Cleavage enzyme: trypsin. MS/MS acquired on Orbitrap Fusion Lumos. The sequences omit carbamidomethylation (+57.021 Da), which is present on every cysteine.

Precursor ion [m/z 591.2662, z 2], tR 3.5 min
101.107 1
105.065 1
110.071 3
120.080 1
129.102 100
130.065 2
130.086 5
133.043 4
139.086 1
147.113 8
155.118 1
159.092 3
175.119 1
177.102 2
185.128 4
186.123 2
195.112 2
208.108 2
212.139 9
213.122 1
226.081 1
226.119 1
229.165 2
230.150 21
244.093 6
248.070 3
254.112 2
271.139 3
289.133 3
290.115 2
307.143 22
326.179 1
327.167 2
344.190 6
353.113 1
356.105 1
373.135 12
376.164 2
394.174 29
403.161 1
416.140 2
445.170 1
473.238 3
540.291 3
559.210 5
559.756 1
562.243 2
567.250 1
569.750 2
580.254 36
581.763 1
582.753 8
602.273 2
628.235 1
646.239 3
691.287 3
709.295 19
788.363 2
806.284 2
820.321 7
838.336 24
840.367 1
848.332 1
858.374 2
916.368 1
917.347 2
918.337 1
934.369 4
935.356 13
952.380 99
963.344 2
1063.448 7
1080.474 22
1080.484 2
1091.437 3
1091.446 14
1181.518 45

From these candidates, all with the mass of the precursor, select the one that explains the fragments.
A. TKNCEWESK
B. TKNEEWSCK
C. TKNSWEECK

Final answer: B, TKNEEWSCK. The number of matched b and y ions is 6 for A, 12 for B and 8 for C.

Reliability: 99%
Explained peaks: 129.102 [y1-H2O], 952.380 [y7], 1181.518 [prec], 580.254 [y4], 394.174 [y3], 838.336 [y6], 307.143 [y2], 1080.474 [y8], 230.150 [b2], 709.295 [y5], 935.356 [y7-NH3], 373.135 [internal NEE], 212.139 [b2-H2O], 147.113 [y1], 582.753 [prec-NH3^2], 820.321 [y6-H2O], 1063.448 [y8-NH3], 244.093 [internal NE], 344.190 [b3], 130.086 [y1-NH3], 559.210 [internal NEEW], 133.043 [imm. C(cam)], 934.369 [y7-H2O], 691.287 [y5-H2O], 248.070 [internal SC], 473.238 [b4], 159.092 [imm. W], 289.133 [y2-H2O], 562.243 [y4-H2O], 376.164 [y3-H2O], 290.115 [y2-NH3], 327.167 [b3-NH3], 602.273 [b5], 326.179 [b3-H2O], 403.161 [internal EWS], 213.122 [b2-NH3], 445.170 [internal EEW], 226.081 [internal NE-H2O], 101.107 [imm. K]